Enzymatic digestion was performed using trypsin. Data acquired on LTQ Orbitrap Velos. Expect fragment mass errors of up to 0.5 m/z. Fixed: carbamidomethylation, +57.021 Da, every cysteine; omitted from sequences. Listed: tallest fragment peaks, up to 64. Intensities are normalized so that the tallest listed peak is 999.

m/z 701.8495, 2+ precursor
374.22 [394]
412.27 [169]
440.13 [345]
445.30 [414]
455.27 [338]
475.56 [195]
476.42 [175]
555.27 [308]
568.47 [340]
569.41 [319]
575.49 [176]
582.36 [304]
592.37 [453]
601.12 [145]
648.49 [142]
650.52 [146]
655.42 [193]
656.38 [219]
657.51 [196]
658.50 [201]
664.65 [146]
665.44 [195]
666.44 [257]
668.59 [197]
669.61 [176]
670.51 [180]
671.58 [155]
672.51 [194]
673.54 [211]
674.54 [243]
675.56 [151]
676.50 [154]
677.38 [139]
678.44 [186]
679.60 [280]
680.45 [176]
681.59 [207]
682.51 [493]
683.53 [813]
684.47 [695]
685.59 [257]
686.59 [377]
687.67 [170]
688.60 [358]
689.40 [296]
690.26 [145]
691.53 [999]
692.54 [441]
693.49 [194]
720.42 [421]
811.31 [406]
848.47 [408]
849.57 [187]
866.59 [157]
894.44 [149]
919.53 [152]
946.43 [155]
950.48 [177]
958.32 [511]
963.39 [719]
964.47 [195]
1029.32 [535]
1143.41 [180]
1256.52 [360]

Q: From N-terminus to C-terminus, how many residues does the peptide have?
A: It has 12 residues.

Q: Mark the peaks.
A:
* 374.22 = y_3 +NLK
* 445.30 = y_4 +A
* 592.37 = y_5 +F
* 720.42 = y_6 +Q
* 848.47 = y_7 +Q
* 963.39 = y_8 +D
* 582.36 = y_10^2 +SL
* 440.13 = b_4
* 555.27 = b_5 +D
* 811.31 = b_7 +QQ
* 958.32 = b_8 +F
* 1029.32 = b_9 +A
* 1143.41 = b_10 +N
* 1256.52 = b_11 +L
* 946.43 = y_8-NH3
* 412.27 = a_4
* 849.57 = y_7 13C
* 964.47 = y_8 13C

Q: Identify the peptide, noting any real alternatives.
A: (pyro)-QQSLDQQFANLK
Probability correct: 99%

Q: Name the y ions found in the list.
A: y3, y4, y5, y6, y7, y8 and y10.

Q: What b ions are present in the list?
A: b4, b5, b7, b8, b9, b10 and b11.

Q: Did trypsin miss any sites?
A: No.